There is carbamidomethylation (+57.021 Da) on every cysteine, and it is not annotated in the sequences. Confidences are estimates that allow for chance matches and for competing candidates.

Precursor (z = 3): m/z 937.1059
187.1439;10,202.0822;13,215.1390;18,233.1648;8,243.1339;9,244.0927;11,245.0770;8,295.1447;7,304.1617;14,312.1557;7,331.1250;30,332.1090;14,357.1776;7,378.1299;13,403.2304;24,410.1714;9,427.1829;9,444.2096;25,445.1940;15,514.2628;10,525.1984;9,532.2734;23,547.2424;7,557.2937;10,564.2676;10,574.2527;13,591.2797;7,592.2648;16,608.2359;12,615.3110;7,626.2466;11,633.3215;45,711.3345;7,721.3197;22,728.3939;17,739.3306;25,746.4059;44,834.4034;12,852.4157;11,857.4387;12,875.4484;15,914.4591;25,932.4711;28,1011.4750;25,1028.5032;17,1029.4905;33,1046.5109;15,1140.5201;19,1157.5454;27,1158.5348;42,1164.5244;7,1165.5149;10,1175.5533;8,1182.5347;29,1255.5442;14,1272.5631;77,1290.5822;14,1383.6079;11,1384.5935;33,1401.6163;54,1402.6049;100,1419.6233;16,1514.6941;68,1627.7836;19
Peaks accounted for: no assignments
Assignment: none found
Neutral mass: 2808.296 Da

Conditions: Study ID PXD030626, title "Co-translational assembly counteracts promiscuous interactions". The sample was sourced from Saccharomyces cerevisiae. The study asks whether structural motifs in yeast nucleoporins drive co-translational assembly of nuclear pore subcomplexes. Quantitative mass spectrometry of StrepII-tagged Nsp1 pull-downs compared complex composition between Nup57 wild-type and Nup57 mutant strains (alpha-beta domain deletion and CCS1 chimeras with Nup82). Conditions of this sample: material: affinity pull-down eluate. The enzyme used for digestion was trypsin. The measurements were made on Orbitrap Fusion Lumos. Fragments with a clear isotope pattern were recalculated as singly charged ions.